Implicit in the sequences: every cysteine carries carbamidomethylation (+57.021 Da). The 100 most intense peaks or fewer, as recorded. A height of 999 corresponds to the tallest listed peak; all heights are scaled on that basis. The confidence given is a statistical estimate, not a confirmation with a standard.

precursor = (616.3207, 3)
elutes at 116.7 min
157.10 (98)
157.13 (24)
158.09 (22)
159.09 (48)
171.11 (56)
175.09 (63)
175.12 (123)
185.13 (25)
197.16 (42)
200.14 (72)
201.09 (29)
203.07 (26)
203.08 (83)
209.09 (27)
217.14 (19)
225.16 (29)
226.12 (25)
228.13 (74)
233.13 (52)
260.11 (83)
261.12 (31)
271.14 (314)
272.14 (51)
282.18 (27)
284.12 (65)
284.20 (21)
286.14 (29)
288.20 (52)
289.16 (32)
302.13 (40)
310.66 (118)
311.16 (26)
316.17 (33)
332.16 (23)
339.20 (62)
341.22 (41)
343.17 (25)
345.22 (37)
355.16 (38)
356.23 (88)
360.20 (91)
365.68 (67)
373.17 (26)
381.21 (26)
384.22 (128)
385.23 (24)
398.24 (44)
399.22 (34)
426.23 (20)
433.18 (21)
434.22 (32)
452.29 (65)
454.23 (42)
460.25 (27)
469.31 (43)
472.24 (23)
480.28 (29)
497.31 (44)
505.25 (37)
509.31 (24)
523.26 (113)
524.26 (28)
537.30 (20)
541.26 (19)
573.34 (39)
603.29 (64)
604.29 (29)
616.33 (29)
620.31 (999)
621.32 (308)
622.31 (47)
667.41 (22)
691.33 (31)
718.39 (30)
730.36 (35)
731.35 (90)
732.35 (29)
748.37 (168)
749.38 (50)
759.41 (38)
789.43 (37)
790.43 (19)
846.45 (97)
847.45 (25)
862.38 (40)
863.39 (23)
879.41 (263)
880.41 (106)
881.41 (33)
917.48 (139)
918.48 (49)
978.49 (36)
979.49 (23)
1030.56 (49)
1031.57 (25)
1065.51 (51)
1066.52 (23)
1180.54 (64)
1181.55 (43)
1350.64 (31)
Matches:
  GVNLLGIDSVMQPYANR | 0.99
Modified residues: none; Formula: C80H131N23O25S; Explained intensity: 73%; Backbone bonds with an ion: 14 of 16; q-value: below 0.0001; Taxon: Ruegeria pomeroyi; Measured neutral mass: 1845.940 Da; Order not fixed by the main ion series: G1-V2, G6-I7
Peak assignments: 157.10 is b2, 158.09 is y1-NH3, 171.11 is internal LG, 175.12 is y1, 200.14 is internal NL-CO, 203.07 is internal DS, 226.12 is internal QP, 228.13 is internal NL, 233.13 is internal PY-CO, 260.11 is internal MQ, 261.12 is internal PY, 271.14 is b3, 272.14 is b3 13C, 284.12 is internal DSV-H2O, 284.20 is internal LLG, 286.14 is internal GID, 289.16 is y2, 302.13 is internal DSV, 310.66 is y5++, 311.16 is y5++ 13C, 332.16 is internal PYA, 341.22 is internal NLL, 343.17 is y3-NH3, 356.23 is a4, 360.20 is y3, 373.17 is internal GIDS, 384.22 is b4, 385.23 is b4 13C, 398.24 is internal NLLG, 399.22 is internal LGID, 433.18 is internal DSVM, 469.31 is a5, 480.28 is b5-NH3, 497.31 is b5, 505.25 is y4-H2O, 523.26 is y4, 524.26 is y4 13C, 537.30 is b6-NH3, 603.29 is y5-NH3, 604.29 is y5-NH3 13C, 620.31 is y5, 621.32 is y5 13C, 667.41 is b7, 731.35 is y6-NH3, 732.35 is y6-NH3 13C, 748.37 is y6, 749.38 is y6 13C, 862.38 is y7-NH3, 879.41 is y7, 880.41 is y7 13C, 881.41 is y7 13C2, 978.49 is y8, 979.49 is y8 13C, 1065.51 is y9, 1066.52 is y9 13C, 1180.54 is y10, 1350.64 is y12
Another precursor seems to contribute: AMIASWLDAVR [z=2] - 203.08 is b2, 345.22 is y3, 460.25 is y4, 573.34 is y5, 759.41 is y6, 846.45 is y7, 917.48 is y8, 1030.56 is y9

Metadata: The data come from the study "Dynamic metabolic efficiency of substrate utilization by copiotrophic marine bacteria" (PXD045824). Organisms in this study: Alteromonas macleodii and Ruegeria pomeroyi DSS-3. Conditions of this sample: strain: DSS-3; material: cells; medium: acetate. Peptides were produced with trypsin as the protease. Recorded on Orbitrap Fusion.